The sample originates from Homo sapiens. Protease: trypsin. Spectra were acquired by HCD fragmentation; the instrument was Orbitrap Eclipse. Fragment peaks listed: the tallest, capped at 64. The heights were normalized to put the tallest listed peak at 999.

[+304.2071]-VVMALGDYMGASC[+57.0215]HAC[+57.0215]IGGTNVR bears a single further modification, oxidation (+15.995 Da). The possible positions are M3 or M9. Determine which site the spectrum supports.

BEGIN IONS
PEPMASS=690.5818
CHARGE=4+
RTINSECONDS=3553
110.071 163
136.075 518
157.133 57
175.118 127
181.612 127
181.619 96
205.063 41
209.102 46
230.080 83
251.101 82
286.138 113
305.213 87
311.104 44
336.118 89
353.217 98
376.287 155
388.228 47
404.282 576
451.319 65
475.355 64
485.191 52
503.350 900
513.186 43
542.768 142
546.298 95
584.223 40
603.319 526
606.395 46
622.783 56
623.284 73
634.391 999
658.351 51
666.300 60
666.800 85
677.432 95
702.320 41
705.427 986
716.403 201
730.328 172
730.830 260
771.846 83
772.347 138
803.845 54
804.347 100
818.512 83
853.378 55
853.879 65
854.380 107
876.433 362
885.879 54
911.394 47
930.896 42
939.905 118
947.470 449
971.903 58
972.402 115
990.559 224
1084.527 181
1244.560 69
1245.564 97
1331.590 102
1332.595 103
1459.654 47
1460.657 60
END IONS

M9, not M3, is consistent with b(3) at 634.391, b(4) at 705.427 and b(7) at 990.559. The modification is placed on M9, which gives [+304.2071]-VVMALGDYM[+15.9949]GASC[+57.0215]HAC[+57.0215]IGGTNVR.

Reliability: 99%
Explained peaks: 110.07 imm. H; 136.08 imm. Y; 175.12 y(1); 205.06 internal M[+15.9949]G; 209.10 internal HA; 286.14 internal LGD; 305.21 intact tag; 311.10 internal YM[+15.9949]; 336.12 internal GDY; 376.29 a(1); 388.23 y(3); 404.28 b(1); 475.36 a(2); 503.35 b(2); 542.77 y(10)++; 546.30 y(5); 603.32 y(6); 606.40 a(3); 622.78 y(11)++; 623.28 y(11)++ M+1; 634.39 b(3); 666.30 y(12)++; 666.80 y(12)++ M+1; 677.43 a(4); 705.43 b(4); 716.40 y(7); 730.33 y(14)++; 730.83 y(14)++ M+1; 771.85 y(15)-CH4SO++; 772.35 y(15)-CH4SO++ M+1; 803.85 y(15)++; 804.35 y(15)++ M+1; 818.51 b(5); 876.43 y(8); 947.47 y(9); 990.56 b(7); 1084.53 y(10); 1244.56 y(11); 1245.56 y(11) M+1; 1331.59 y(12); 1332.60 y(12) M+1; 1459.65 y(14); 1460.66 y(14) M+1